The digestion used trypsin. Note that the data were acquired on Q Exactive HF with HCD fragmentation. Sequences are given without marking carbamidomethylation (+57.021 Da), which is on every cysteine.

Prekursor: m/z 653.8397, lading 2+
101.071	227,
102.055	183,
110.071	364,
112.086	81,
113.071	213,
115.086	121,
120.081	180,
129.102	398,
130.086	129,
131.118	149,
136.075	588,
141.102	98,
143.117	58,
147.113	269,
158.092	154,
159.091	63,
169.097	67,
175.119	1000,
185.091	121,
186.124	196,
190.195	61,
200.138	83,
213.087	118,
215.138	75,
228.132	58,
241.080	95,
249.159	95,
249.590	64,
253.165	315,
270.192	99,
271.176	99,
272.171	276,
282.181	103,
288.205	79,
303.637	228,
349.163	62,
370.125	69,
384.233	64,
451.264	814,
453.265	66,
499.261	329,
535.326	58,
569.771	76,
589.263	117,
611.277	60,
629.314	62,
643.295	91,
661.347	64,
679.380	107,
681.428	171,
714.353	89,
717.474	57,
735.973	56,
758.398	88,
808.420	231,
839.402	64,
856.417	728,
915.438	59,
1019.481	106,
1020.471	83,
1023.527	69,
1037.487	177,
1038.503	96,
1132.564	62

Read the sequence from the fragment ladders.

The neutral mass of the precursor (m/z 653.8397, 2+) is 1305.665 Da.

Series: y; read from: C-terminus; start: water plus a proton (19.018):
y1 175.119: +156.101 = R
y2 288.205: +113.086 = L/I
y3 451.264: +163.059 = Y
y5 679.380: +228.116 = a gap that may be D + L/I, or E + V (this step gives no order)
y6 808.420: +129.040 = E
y8 1037.487: +229.067 = a gap that may be D + N (this step gives no order)
The last y ion falls 269.19 short of MH+, which corresponds to a gap that may be L/I + R (this step gives no order)

From a start of one proton (1.007), the b ions read from the N-terminal end:
b2 270.192: +269.185 = a gap that may be L/I + R (this step gives no order)
b3 384.233: +114.041 = N
b4 499.261: +115.028 = D
b 856.417: +357.156 = an open gap
b 1019.481: +163.064 = Y
b 1132.564: +113.083 = L/I
(MH+ - H2O) less the final b ion: 156.10 = R

That gives <gap 269.185>NDE<gap 228.116>YLR; these steps do not settle the rest. L = Leu or Ile.

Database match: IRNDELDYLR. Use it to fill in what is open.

269.185: IR, 269.185 by calculation
228.116: LD, 228.111 by calculation
Its calculated mass is 1305.668 Da, and the precursor gives 1305.665.

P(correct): 99%
Fragment ions:
m/z 102.06: Imm-E
m/z 112.09: Imm-R-NH3
m/z 136.08: Imm-Y
m/z 158.09: y1-NH3
m/z 175.12: y1
m/z 253.17: b2-NH3
m/z 270.19: b2
m/z 271.18: y2-NH3
m/z 288.21: y2
m/z 384.23: b3
m/z 451.26: y3
m/z 499.26: b4
m/z 611.28: b5-NH3
m/z 679.38: y5
m/z 808.42: y6
m/z 856.42: b7
m/z 1019.48: b8
m/z 1020.47: y8-NH3
m/z 1037.49: y8
m/z 1132.56: b9